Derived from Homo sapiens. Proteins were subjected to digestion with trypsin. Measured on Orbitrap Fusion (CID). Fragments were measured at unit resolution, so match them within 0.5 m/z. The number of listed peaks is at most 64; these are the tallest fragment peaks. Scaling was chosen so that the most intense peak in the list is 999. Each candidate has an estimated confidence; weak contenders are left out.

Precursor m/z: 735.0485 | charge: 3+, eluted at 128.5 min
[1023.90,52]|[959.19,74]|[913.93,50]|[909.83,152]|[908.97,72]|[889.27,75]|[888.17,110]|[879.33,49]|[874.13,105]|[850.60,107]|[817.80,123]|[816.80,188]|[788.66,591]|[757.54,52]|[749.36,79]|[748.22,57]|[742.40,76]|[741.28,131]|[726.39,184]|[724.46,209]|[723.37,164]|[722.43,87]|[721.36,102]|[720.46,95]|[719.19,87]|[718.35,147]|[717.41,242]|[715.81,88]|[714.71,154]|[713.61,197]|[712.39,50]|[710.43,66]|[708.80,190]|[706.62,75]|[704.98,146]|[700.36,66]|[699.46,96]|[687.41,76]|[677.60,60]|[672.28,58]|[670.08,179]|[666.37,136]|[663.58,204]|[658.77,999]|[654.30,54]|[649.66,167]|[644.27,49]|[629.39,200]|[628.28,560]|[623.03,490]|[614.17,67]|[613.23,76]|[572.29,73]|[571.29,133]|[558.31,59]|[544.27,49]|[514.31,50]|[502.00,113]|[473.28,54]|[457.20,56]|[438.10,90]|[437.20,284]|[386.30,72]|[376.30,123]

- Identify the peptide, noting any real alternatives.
  - [TMT6plex]-ERTAADELEAFLGGGAPGGR 99%

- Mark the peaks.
  386.30 (y4) | 437.20 (b6(2+)) | 457.20 (y5) | 502.00 (b7(2+)) | 514.31 (y6) | 558.31 (b8(2+)) | 571.29 (y7) | 623.03 (b9(2+)) | 628.28 (y8) | 629.39 (y8 iso1) | 658.77 (b10(2+)) | 687.41 (b4) | 741.28 (y9) | 742.40 (y9 iso1) | 788.66 (b12(2+)) | 816.80 (b13(2+)) | 874.13 (b15(2+)) | 909.83 (b16(2+))